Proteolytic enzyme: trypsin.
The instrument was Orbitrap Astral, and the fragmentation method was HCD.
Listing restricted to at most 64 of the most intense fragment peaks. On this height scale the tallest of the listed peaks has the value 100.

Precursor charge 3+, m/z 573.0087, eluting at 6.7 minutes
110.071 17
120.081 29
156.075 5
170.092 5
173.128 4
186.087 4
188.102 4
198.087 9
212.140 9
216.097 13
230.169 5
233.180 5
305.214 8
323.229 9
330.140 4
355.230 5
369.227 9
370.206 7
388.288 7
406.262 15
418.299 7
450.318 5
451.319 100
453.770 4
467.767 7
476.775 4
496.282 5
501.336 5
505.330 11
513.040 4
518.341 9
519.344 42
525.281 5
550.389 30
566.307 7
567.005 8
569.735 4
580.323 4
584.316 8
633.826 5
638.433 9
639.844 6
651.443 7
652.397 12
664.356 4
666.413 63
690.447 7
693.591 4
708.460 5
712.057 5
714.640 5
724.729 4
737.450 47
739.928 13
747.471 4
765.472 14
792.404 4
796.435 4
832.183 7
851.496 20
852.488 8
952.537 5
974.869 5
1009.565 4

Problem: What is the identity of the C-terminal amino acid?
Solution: It is lysine (K).

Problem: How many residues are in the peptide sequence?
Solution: Length: 11 residues.

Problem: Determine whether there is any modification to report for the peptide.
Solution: Yes; a TMTpro tag on the N-terminus and a TMTpro tag on K11.

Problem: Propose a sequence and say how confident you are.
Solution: {"[+304.2071]-TLFANTGGTVK[+304.2071]": "high"}

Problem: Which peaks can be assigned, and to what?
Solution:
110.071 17 ?
120.081 29 Imm-F
156.075 5 ?
170.092 5 ?
173.128 4 ?
186.087 4 internal AN
188.102 4 internal NT-CO
198.087 9 internal NT-H2O
212.140 9 ?
216.097 13 internal NT
230.169 5 ?
233.180 5 ?
305.214 8 cleaved tag
323.229 9 ?
330.140 4 internal NTGG
355.230 5 ?
369.227 9 ?
370.206 7 ?
388.288 7 ?
406.262 15 b1
418.299 7 ?
450.318 5 ?
451.319 100 y1
453.770 4 ?
467.767 7 ?
476.775 4 ?
496.282 5 ?
501.336 5 b2-H2O
505.330 11 ?
513.040 4 ?
518.341 9 ?
519.344 42 b2
525.281 5 ?
550.389 30 y2
566.307 7 ?
567.005 8 precursor-H2O+++
569.735 4 ?
580.323 4 ?
584.316 8 ?
633.826 5 ?
638.433 9 ?
639.844 6 ?
651.443 7 y3
652.397 12 ?
664.356 4 ?
666.413 63 b3
690.447 7 y4-H2O
693.591 4 ?
708.460 5 y4
712.057 5 ?
714.640 5 ?
724.729 4 ?
737.450 47 b4
739.928 13 ?
747.471 4 y5-H2O
765.472 14 y5
792.404 4 ?
796.435 4 ?
832.183 7 ?
851.496 20 b5
852.488 8 ?
952.537 5 b6
974.869 5 ?
1009.565 4 b7

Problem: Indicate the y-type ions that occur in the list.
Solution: y1, y2, y3, y4 and y5.

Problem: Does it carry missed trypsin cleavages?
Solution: Zero.

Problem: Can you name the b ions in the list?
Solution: b1, b2, b3, b4, b5, b6 and b7.